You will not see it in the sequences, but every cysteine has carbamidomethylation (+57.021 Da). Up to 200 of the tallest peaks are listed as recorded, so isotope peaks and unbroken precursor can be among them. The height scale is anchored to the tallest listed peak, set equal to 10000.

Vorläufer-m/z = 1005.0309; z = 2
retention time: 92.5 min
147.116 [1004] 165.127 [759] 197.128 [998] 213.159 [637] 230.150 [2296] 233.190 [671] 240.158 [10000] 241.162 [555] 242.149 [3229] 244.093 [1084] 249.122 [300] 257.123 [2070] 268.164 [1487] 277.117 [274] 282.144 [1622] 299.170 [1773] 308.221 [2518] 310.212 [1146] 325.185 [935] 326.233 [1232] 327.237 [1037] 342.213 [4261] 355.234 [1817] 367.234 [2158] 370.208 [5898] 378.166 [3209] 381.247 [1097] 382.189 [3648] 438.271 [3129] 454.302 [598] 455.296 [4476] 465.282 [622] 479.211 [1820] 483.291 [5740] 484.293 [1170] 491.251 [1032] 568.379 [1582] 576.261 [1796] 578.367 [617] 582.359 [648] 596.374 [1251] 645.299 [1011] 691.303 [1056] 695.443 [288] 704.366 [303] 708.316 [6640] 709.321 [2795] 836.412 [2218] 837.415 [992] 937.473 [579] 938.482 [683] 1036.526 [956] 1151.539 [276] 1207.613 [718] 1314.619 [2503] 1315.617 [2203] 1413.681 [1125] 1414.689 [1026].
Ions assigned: 708.316 = y(6); 836.412 = y(7); 1036.526 = y(9); 1314.619 = y(11); 1413.681 = y(12); 242.149 = b(3); 299.170 = b(4); 370.208 = b(5); 483.291 = b(6); 596.374 = b(7); 695.443 = b(8); 244.093 = y(2)-H2O; 465.282 = b(6)-H2O; 578.367 = b(7)-H2O; 342.213 = a(5); 455.296 = a(6); 568.379 = a(7); 355.234 = int(LGAL); 378.166 = int(VYD); 479.211 = int(YDVT); 491.251 = int(LVYD); 576.261 = int(PTTFE); 484.293 = b(6) iso1; 709.321 = y(6) iso1; 837.415 = y(7) iso1; 1315.617 = y(11) iso1; 1414.689 = y(12) iso1
Candidate: GALGALLVYDVTKPTTFEN (confidence 0.99)
Mods: none
Elemental formula: C92H145N21O29
Calculated mass: 2008.0517 Da
Precursor error: -2.2 ppm
Share of listed intensity explained: 58%
Bond coverage: 9 of 18
Precursor neutral mass: 2008.047 Da
Specificity: one end was not made by the enzyme

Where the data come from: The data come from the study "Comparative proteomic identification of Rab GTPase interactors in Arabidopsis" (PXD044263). Sample: Arabidopsis thaliana. Recorded for this sample: strain: Col-0; material: roots; treatment: naphthyl acetic acid; dose: 5 µM; time: 3 days after treatment (17 days growth); medium: 0.3x Murashige and Skoog, 1% sucrose, liquid; extract: anti-GFP co-immunoprecipitation of crosslinked microsomes. Digestion protease: trypsin. Spectra from Q Exactive.